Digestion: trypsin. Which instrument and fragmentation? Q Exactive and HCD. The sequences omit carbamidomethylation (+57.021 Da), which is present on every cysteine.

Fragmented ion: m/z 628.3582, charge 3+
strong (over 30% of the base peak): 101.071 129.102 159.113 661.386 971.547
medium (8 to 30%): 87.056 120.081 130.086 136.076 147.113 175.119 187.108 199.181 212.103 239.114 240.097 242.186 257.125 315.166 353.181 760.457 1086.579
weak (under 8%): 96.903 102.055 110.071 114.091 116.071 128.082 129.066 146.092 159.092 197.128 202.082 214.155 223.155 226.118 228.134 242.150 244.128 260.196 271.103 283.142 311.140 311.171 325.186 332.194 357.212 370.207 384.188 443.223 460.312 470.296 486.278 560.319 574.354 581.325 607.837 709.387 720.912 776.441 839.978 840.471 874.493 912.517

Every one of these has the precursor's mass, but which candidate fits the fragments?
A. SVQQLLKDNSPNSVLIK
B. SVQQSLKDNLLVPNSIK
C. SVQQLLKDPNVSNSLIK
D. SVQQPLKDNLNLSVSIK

C = SVQQLLKDPNVSNSLIK.

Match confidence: 99%
Matched peaks:
ion	m/z
immonium N	87.06
immonium Q	101.07
y1-18	129.10
y1-17	130.09
y1	147.11
a2	159.11
b2	187.11
internal SN	202.08
internal PN	212.10
internal QL-28	214.16
internal VQ	228.13
internal QL	242.15
y2-18	242.19
internal KD	244.13
internal QQ	257.13
y2	260.20
internal PNV	311.17
b3	315.17
internal LKD	357.21
internal QQL	370.21
b4	443.22
y4	460.31
internal LLKD	470.30
y9(2+)	486.28
y5	574.35
y11(2+)	607.84
y6	661.39
y7	760.46
y14-17(2+)	776.44
y15-18(2+)	839.98
y15-17(2+)	840.47
y8	874.49
b8	912.52
y9	971.55
y10	1086.58